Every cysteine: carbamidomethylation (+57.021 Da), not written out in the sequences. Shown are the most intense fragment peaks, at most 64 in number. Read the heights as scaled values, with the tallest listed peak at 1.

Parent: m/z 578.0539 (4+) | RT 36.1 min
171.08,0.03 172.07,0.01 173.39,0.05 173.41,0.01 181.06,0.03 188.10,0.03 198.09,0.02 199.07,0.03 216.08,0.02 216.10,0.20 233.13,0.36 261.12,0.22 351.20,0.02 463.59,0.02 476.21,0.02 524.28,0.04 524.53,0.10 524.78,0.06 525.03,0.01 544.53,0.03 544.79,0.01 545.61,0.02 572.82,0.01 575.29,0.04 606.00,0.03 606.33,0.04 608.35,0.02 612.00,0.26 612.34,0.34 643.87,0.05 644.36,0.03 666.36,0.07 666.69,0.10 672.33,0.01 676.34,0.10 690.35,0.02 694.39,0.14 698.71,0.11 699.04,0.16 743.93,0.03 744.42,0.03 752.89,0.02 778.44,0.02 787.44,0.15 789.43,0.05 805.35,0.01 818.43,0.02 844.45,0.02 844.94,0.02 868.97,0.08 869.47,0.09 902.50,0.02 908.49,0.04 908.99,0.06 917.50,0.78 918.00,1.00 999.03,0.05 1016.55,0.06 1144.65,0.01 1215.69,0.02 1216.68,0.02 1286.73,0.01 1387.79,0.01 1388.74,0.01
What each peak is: y17++ 13C at 918.00, y17++ at 917.50, int PY-CO at 233.13, y17+++ 13C at 612.34, y17+++ at 612.00, int PY at 261.12, b2 at 216.10, y19+++ 13C at 699.04, y15++ at 787.44, y13++ at 694.39, y19+++ at 698.71, y18+++ 13C at 666.69, y19++++ 13C at 524.53, y6 at 676.34, y16++ 13C at 869.47, y16++ at 868.97, y18+++ at 666.36, y19++++ 13C2 at 524.78, y17-NH3++ at 908.99, y9 at 1016.55, y18++ at 999.03, y7 at 789.43, y12++ at 643.87, y19++++ at 524.28, y17-H2O++ at 908.49, y5 at 575.29, a2 at 188.10, b2-NH3 at 199.07, y14++ 13C at 744.42, y14++ at 743.93, y3 at 351.20, b2-H2O at 198.09, y11++ at 608.35, y11 at 1215.69, y15-H2O++ at 778.44, y8 at 902.50, b4 at 476.21, y12 at 1286.73, y13 at 1387.79, b7-H2O at 805.35, y10++ at 572.82, y10 at 1144.65
Best match: TNPYPYSVTAAKNLLTSHGFK (99%)
Formula: C106H161N27O31
Mass error: +0.6 ppm
Share of listed intensity explained: 91%
Backbone bonds with an ion: 16 of 20
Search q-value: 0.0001
Source protein: Periplasmic oligopeptide-binding protein (oppA, A0A0D8FXN5)
Protein's organism: Ferrimicrobium acidiphilum
Observed mass: 2308.186 Da

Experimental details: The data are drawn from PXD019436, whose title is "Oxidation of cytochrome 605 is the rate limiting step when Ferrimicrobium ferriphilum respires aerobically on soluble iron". The biological source of the sample is Ferrimicrobium acidiphilum DSM 19497. Cells lysed in 1% SDS with sonication, reduced with TCEP, alkylated with iodoacetamide, chloroform-methanol precipitated, trypsin digested, SepPak cleaned, basic reverse phase fractionated into 12 fractions; nano C18 LC on Orbitrap Fusion, DDA HCD. Recorded for this sample: run type: fraction series; strain: DSM 19497; material: cells; fraction: basic reverse phase fraction 04. The enzyme used for digestion was trypsin. The peptide ions were fragmented by HCD; the mass spectrometer was Orbitrap Fusion.